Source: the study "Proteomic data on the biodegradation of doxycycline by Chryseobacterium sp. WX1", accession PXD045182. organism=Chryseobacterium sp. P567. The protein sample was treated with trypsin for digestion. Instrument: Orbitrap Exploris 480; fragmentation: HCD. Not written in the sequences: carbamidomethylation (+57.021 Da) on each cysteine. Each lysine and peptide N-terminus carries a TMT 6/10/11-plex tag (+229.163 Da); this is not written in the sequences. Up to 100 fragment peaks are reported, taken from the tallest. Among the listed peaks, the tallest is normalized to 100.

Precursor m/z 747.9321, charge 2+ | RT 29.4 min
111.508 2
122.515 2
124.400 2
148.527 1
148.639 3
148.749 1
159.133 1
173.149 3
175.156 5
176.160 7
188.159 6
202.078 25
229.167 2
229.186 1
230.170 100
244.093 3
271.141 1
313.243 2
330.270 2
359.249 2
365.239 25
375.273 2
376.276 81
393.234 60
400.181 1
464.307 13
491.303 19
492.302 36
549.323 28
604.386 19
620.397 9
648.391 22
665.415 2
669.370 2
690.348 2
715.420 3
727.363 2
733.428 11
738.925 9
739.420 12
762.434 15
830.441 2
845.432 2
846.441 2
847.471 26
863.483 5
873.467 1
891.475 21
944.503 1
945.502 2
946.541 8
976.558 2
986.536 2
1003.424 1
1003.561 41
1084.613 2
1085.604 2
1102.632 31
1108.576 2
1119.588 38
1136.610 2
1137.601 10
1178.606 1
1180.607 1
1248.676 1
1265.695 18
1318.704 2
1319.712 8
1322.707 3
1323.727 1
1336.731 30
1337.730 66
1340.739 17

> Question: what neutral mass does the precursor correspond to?
1493.850 Da, i.e. (m/z − 1.00728) × 2.

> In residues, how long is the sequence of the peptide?
It has 9 residues.

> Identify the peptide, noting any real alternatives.
#1 YVGVNELDK, probability 99%

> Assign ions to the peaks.
376.28 y1, 491.30 y2, 604.39 y3, 733.43 y4, 847.47 y5, 946.54 y6, 1003.56 y7, 1102.63 y8, 393.23 b1, 492.30 b2, 549.32 b3, 648.39 b4, 762.43 b5, 891.48 b6, 1119.59 b8, 359.25 y1-NH3, 715.42 y4-H2O, 830.44 y5-NH3, 1084.61 y8-H2O, 1085.60 y8-NH3, 873.47 b6-H2O, 365.24 a1, 464.31 a2, 620.40 a4, 863.48 a6, 738.93 precursor-H2O(2+), 739.42 precursor-NH3(2+), 244.09 internal-NE, 271.14 internal-GVN, 400.18 internal-GVNE, 230.17 cleaved tag